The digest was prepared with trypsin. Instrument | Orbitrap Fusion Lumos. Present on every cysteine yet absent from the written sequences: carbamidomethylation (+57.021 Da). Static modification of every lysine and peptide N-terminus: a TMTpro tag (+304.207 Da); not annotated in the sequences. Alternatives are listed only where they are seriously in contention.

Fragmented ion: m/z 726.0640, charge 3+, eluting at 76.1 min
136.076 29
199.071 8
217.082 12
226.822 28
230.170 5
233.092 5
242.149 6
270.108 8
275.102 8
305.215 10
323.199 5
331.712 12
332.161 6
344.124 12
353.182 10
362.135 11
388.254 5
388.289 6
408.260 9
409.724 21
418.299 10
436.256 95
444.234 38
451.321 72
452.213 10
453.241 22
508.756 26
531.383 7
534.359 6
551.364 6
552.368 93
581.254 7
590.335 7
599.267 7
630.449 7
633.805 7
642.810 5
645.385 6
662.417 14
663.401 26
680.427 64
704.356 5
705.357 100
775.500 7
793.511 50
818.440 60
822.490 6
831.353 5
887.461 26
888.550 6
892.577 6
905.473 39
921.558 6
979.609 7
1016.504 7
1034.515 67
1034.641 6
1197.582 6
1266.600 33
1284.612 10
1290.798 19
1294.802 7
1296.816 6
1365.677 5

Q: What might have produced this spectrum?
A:
1) MPGDLSEYSVIQTK [near certain, 99%]

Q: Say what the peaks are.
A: imm Y at 136.076 | int. SE-H2O at 199.071 | int. SE at 217.082 | int. IQ at 242.149 | int. PGD at 270.108 | intact tag at 305.215 | y3-H2O++ at 331.712 | y4-H2O++ at 388.254 | a1 at 408.260 | b1 at 436.256 | y1 at 451.321 | y2-H2O at 534.359 | y2 at 552.368 | b3 at 590.335 | int. PGDLSE at 599.267 | y3-H2O at 662.417 | y3-NH3 at 663.401 | y3 at 680.427 | b4 at 705.357 | y4-H2O at 775.500 | y4 at 793.511 | b5 at 818.440 | b6-H2O at 887.461 | y5 at 892.577 | b6 at 905.473 | y6 at 979.609 | b7-H2O at 1016.504 | b7 at 1034.515 | b8 at 1197.582 | b9-H2O at 1266.600 | b9 at 1284.612 | b10-H2O at 1365.677

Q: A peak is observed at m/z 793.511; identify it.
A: That's y4 at m/z 793.511, in other words the last 4 residues (IQTK), charge 1+.

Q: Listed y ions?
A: y1, y2, y3, y4, y5 and y6.

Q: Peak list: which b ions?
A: b1, b3, b4, b5, b6, b7, b8 and b9.

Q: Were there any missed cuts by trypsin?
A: No, none.